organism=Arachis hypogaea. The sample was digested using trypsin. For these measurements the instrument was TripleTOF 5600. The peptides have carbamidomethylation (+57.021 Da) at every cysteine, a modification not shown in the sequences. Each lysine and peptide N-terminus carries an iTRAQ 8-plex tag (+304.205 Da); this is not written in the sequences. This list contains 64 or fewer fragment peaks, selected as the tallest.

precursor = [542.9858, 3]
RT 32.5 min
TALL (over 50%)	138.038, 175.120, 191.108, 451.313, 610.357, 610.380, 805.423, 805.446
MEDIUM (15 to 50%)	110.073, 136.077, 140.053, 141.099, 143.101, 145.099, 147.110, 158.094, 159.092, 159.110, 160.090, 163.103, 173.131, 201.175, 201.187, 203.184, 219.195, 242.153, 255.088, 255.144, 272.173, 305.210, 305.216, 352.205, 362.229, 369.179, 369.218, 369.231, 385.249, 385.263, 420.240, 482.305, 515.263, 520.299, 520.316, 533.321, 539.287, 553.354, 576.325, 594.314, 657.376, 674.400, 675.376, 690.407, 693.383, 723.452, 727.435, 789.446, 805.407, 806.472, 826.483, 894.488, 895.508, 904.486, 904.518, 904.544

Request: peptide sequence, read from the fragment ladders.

Charge 3+ and m/z 542.9858 put the neutral mass of the precursor at 1625.936 Da.

y series, C-terminal residue first, counted from water plus a proton (19.018):
y1 175.120: +156.102 = R
y2 272.173: +97.053 = P
y3 369.218: +97.045 = P
y4 482.305: +113.087 = L/I
y5 553.354: +71.049 = A
y6 610.357: +57.003 = G
y7 723.452: +113.095 = L/I
From the final y ion to the full peptide (MH+): 903.49 = a stretch that the mass alone does not identify

b ions in order from the N-terminus, measured from a proton (1.007):
b 520.299: +519.292 = a gap consistent with N + T, or Q + S, after taking off the terminal +304.21
b 690.407: +170.108 = a gap consistent with A + V, or G + L/I
b 805.446: +115.039 = D
b 904.518: +99.072 = V

Putting the steps together: <519.292><170.108>DVLGALPPR. This is not a full sequence. I and L are not distinguished.

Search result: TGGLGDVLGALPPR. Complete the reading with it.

(itraq8)-TGG accounts for the 519.292 gap (calc. 519.296).
LG accounts for the 170.108 gap (calc. 170.106).
Whole peptide: calculated 1625.941 Da, measured 1625.936.

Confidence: firm
Peak labels: 158.094 (y1-NH3), 175.120 (y1), 255.144 (y2-NH3), 272.173 (y2), 305.210 (whole tag), 352.205 (y3-NH3), 362.229 (y7^2), 369.218 (y3), 482.305 (y4), 520.299 (b3), 553.354 (y5), 610.357 (y6), 690.407 (b5), 723.452 (y7), 805.446 (b6), 904.518 (b7)